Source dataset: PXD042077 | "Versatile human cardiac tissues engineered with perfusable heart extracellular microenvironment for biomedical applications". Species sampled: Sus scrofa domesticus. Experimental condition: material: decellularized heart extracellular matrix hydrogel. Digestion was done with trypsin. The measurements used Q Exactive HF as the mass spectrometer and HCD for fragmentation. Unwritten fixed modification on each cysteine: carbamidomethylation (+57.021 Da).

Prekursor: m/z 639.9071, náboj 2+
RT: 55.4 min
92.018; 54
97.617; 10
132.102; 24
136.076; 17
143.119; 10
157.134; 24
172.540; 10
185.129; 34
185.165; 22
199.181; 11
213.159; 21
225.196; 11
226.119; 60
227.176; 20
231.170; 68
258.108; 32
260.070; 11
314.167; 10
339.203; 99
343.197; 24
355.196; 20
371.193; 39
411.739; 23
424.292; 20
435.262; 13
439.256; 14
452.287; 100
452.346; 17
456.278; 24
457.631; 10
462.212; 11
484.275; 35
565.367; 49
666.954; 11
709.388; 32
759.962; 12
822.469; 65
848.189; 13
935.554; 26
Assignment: IAEGIPQLLIVL (prob. 99%)
Elemental formula: C61H107N13O16 | Precursor error: +2.9 ppm | Intensity explained: 64% | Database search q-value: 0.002 | Peptide ends: one end was not made by the enzyme
Labelled peaks: 132.102 y1, 157.134 a2, 185.129 b2, 213.159 y2-H2O, 231.170 y2, 258.108 int. AEG, 314.167 b3, 339.203 int. IPQ, 343.197 a4, 371.193 b4, 452.287 int. IPQL, 456.278 a5, 484.275 b5, 565.367 int. PQLLI, 709.388 b7, 822.469 b8, 935.554 b9